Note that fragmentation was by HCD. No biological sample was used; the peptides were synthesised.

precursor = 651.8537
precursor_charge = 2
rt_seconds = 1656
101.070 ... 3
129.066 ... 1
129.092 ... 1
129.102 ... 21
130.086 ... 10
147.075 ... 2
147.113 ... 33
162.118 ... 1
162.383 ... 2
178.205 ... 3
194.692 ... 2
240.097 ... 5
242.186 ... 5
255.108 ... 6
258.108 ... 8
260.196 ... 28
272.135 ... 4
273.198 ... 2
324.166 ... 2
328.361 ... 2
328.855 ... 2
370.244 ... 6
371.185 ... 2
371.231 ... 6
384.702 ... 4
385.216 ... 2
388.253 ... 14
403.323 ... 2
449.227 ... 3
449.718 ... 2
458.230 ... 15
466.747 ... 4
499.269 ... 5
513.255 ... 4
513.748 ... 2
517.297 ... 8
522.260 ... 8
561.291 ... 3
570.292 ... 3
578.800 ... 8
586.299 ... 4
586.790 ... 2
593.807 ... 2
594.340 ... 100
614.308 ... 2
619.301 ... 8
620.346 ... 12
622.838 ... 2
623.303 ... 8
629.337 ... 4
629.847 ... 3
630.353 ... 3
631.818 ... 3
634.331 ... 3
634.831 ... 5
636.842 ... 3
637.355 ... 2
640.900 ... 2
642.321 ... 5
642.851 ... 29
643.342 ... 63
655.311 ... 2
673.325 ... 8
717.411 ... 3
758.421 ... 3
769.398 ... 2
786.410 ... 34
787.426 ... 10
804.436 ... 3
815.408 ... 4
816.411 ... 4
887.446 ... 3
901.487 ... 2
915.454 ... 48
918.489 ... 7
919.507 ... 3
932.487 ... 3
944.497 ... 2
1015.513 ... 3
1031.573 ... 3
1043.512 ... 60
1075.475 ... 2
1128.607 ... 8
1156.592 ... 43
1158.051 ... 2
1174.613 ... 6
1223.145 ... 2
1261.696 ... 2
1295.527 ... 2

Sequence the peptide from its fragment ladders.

Precursor m/z 651.8537 at 2+ works out to 1301.693 Da neutral mass.

y fragments, read from the C-terminus, starting with one water and one proton (19.018):
y1 147.113: +128.095 = K
y2 260.196: +113.083 = L/I
y3 388.253: +128.057 = Q
y4 517.297: +129.044 = E
y6 717.411: +200.114 = a gap, perhaps L/I + S, or T + V
y8 918.489: +201.078 = a gap, perhaps N + S
y9 1031.573: +113.084 = L/I
Gap between the last y ion and the whole peptide (MH+): 271.13 = a gap, perhaps D + R

The b-ion series, read from the N-terminus, with a start of 1.007 (one proton):
b2 272.135: +271.128 = a gap, perhaps D + R
b3 385.216: +113.081 = L/I
b5 586.299: +201.083 = a gap, perhaps N + S
b6 673.325: +87.026 = S
b7 786.410: +113.085 = L/I
b8 915.454: +129.044 = E
b9 1043.512: +128.058 = Q
b10 1156.592: +113.080 = L/I
From the last b ion up to MH+ less water: 128.10 = K

Reading, N- to C-terminus: [271.128]L[201.083]SLEQLK (unresolved stretches are given as masses). Any L could be I.

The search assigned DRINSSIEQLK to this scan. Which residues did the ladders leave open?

271.128 = DR (calculated 271.128)
201.083 = NS (calculated 201.075)
Peptide mass: 1301.694 Da (calculated).

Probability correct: 99%
Annotation: 101.07 [immonium Q], 129.10 [y1-H2O+], 130.09 [y1-NH3+], 147.11 [y1+], 240.10 [int EQ-H2O], 242.19 [y2-H2O+], 255.11 [b2-NH3+], 258.11 [int EQ], 260.20 [y2+], 272.14 [b2+], 370.24 [y3-H2O+], 371.23 [y3-NH3+], 384.70 [b7-H2O++], 385.22 [b3+], 388.25 [y3+], 449.23 [b8-H2O++], 449.72 [b8-NH3++], 458.23 [b8++], 513.26 [b9-H2O++], 513.75 [b9-NH3++], 517.30 [y4+], 522.26 [b9++], 570.29 [b10-NH3++], 578.80 [b10++], 586.30 [b5+], 594.34 [y10++], 642.85 [precursor-H2O++], 643.34 [precursor-NH3++], 655.31 [b6-H2O+], 673.33 [b6+], 717.41 [y6+], 786.41 [b7+], 787.43 [y7-NH3+], 915.45 [b8+], 918.49 [y8+], 1015.51 [a9+], 1031.57 [y9+], 1043.51 [b9+], 1128.61 [a10+], 1156.59 [b10+]